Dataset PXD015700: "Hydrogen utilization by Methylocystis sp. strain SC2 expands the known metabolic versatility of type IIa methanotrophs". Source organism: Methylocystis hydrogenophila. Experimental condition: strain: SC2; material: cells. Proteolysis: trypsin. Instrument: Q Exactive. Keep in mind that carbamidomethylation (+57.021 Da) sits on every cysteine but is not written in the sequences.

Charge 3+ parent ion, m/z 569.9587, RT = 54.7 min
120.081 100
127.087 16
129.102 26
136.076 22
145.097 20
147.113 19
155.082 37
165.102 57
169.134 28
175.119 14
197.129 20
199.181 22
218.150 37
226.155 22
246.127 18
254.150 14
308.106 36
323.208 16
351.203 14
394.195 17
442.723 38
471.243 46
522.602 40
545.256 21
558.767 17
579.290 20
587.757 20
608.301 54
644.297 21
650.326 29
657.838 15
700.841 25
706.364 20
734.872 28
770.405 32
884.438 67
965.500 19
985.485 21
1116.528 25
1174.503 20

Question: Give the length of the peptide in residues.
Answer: Number of residues: 17.

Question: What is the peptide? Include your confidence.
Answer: AAPGPVVMTPHAGEFAR (prob. 0.99)

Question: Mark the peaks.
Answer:
| m/z | ion |
|---|---|
| 120.081 | immonium F |
| 127.087 | internal PG-CO |
| 155.082 | internal PG |
| 169.134 | internal PV-CO |
| 175.119 | y1 |
| 197.129 | internal PV |
| 254.150 | internal GPV |
| 351.203 | internal PGPV |
| 394.195 | y7++ |
| 442.723 | y8++ |
| 522.602 | y15+++ |
| 558.767 | y10++ |
| 579.290 | y5 |
| 608.301 | y11++ |
| 650.326 | y6 |
| 657.838 | y12++ |
| 706.364 | y13++ |
| 734.872 | y14++ |
| 884.438 | y8 |
| 985.485 | y9 |
| 1116.528 | y10 |